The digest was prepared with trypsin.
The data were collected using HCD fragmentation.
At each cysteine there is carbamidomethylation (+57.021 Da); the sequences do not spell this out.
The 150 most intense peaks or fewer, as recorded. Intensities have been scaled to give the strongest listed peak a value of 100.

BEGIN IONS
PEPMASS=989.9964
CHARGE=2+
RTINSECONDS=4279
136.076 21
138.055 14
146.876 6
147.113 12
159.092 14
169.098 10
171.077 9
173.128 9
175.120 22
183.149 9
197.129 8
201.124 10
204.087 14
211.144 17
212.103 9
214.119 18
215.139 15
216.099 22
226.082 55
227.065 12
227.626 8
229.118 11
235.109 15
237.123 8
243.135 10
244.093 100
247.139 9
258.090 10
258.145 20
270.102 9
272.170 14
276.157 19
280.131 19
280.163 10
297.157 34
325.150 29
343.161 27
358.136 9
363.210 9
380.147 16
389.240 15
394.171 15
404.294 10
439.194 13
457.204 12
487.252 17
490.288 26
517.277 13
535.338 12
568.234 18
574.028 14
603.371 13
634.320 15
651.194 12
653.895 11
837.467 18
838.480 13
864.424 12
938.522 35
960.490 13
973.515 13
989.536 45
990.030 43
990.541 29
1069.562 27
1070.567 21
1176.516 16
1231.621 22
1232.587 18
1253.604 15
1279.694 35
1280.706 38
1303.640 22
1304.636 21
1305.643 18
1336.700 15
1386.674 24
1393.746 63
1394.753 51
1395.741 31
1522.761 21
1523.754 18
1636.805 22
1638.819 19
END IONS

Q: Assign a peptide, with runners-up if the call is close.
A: ENVNEGGPLMTSFLTLEK
Conf.: 0.99

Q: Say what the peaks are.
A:
b2 244.093
y13 1393.746
b2-H2O 226.082
y13 iso1 1394.753
y11 iso1 1280.706
y11 1279.694
y8 938.522
b3-H2O 325.150
b3 343.161
y9 1069.562
y4 490.288
a2 216.099
y9 iso1 1070.567
y2-H2O 258.145
y2 276.157
y7 837.467
int(NV) 214.119
b5-H2O 568.234
int(PL) 211.144
y3 389.240
int(SF) 235.109
int(LT) 215.139
b4-H2O 439.194
y5 603.371
b4 457.204
y1 147.113
b2-NH3 227.065
int(LE) 243.135
int(NEGG) 358.136
int(PL-CO) 183.149
int(GGP) 212.103
int(LT-H2O) 197.129

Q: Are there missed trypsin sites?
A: No missed sites.

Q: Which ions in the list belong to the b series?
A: b2, b3 and b4.